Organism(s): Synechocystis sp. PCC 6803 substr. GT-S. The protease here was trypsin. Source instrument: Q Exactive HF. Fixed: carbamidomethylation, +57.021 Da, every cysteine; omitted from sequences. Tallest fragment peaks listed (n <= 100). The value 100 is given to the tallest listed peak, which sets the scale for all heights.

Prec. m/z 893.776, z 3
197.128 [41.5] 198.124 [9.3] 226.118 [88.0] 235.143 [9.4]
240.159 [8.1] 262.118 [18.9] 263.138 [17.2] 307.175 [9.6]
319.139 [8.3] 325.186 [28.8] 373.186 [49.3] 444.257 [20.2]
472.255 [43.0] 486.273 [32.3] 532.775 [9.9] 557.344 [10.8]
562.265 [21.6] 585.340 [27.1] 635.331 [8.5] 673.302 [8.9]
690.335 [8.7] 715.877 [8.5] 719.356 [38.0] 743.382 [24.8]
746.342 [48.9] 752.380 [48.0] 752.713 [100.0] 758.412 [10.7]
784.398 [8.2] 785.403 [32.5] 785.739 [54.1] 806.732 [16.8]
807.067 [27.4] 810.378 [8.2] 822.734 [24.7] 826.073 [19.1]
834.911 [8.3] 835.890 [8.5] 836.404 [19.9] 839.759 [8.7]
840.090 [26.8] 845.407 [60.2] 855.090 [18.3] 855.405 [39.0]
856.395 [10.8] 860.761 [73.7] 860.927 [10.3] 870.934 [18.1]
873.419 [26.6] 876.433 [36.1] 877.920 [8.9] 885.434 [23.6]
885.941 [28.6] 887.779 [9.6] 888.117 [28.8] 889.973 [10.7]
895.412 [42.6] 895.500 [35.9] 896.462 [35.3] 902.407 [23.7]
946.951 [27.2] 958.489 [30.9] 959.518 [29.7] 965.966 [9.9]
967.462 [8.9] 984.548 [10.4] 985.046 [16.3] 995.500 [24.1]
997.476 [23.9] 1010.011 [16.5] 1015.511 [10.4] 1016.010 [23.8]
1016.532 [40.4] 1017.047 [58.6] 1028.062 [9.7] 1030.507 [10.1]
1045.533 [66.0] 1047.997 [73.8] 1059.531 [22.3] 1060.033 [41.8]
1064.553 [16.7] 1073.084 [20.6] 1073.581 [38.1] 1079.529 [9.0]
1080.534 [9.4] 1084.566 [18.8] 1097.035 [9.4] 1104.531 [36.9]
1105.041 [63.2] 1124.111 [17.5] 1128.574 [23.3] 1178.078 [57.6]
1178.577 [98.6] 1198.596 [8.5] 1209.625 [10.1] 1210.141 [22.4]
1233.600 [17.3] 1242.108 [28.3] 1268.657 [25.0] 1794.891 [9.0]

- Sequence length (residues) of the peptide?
  Its length is 23 residues.

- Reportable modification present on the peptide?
  No modifications to list.

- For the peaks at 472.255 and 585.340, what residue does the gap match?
  They sit 113.085 apart, and that matches leucine or isoleucine (L/I) (residue mass 113.084).

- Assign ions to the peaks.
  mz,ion
562.27,y(5)
902.41,y(8)
1268.66,y(11)
873.42,y(15)^2
946.95,y(16)^2
997.48,y(17)^2
1048.00,y(18)^2
1104.53,y(19)^2
1178.08,y(20)^2
1242.11,y(21)^2
860.76,y(22)^3
197.13,b(2)
325.19,b(3)
472.26,b(4)
585.34,b(5)
784.40,b(13)^2
995.50,b(17)^2
1059.53,b(18)^2
673.30,y(6)-NH3
1233.60,y(21)-NH3^2
307.18,b(3)-H2O
557.34,a(5)
887.78,precursor-H2O^3
888.12,precursor-NH3^3
373.19,PQF internal
486.27,PQFI internal
1060.03,b(18)^2 isotope
1105.04,y(19)^2 isotope
1178.58,y(20)^2 isotope

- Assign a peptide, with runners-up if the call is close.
  VPQFITTFAQYDRPLPDQHVYGS 99%